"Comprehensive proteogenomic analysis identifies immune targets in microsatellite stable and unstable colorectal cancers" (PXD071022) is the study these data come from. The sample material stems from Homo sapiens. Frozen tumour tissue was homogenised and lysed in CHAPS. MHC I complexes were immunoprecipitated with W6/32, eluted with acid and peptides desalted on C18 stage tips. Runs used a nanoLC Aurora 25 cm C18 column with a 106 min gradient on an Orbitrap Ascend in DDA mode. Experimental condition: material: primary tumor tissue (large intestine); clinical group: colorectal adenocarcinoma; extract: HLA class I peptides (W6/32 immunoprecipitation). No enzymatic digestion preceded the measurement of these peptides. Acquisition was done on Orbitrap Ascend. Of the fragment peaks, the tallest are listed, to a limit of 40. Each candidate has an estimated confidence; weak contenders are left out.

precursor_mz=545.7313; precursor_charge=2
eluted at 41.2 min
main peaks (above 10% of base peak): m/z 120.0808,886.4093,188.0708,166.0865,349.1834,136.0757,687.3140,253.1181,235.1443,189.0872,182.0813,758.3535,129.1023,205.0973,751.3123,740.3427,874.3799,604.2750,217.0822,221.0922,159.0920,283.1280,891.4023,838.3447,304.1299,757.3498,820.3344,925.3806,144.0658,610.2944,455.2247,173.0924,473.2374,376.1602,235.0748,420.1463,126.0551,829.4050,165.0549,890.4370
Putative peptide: DTKQMM(ox)SSF
Estimated confidence: 95%
Other contenders: DTKQM(ox)MSSF (prob. 5%)
Positional isomers that this scan does not fully resolve.
Matched intensity: 41%
Protein's organism: Homo sapiens
Residues the ladder does not order: D1-T2, K3-Q4
Peak labels for the leading candidate:
m/z 120.0808: imm(F)
m/z 166.0865: y1
m/z 687.3140: b6-CH4SO
m/z 253.1181: y2
m/z 189.0872: a2
m/z 751.3123: b6
m/z 874.3799: y7
m/z 604.2750: b5
m/z 217.0822: b2
m/z 838.3447: b7
m/z 820.3344: b7-H2O
m/z 925.3806: b8
m/z 455.2247: b4-H2O
m/z 473.2374: b4
m/z 376.1602: b6++